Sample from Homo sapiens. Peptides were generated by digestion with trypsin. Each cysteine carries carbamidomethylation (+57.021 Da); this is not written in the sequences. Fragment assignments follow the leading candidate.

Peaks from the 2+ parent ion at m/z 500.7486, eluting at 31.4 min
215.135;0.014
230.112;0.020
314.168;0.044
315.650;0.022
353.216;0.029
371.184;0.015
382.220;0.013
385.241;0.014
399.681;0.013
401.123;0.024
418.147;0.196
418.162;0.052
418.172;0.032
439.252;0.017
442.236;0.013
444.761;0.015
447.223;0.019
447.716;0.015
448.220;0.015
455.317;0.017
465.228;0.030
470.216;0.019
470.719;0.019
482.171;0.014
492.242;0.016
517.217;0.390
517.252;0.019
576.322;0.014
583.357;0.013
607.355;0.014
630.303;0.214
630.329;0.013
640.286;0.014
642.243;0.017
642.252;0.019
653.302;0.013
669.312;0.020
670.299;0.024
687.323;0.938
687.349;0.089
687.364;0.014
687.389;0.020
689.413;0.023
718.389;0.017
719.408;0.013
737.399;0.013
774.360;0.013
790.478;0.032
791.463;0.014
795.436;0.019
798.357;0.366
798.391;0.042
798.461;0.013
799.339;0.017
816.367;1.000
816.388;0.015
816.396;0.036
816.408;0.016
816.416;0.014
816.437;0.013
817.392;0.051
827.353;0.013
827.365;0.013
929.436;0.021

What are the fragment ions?
418.147 y2, 517.217 y3, 630.303 y4, 315.650 y4++, 687.323 y5, 816.367 y6, 929.436 y7, 465.228 y7++, 314.168 b3, 401.123 y2-NH3, 670.299 y5-NH3, 798.357 y6-H2O, 799.339 y6-NH3, 399.681 y6-H2O++, 492.242 p-NH3++

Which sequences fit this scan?
ALEGLVY(+79.97)R [high, 99%]

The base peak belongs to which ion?
m/z 816.367, ion y6, the last 6 residues (EGLVYR), charge 1+.

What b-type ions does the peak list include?
b3.

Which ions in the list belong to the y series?
y2, y3, y4, y5, y6 and y7.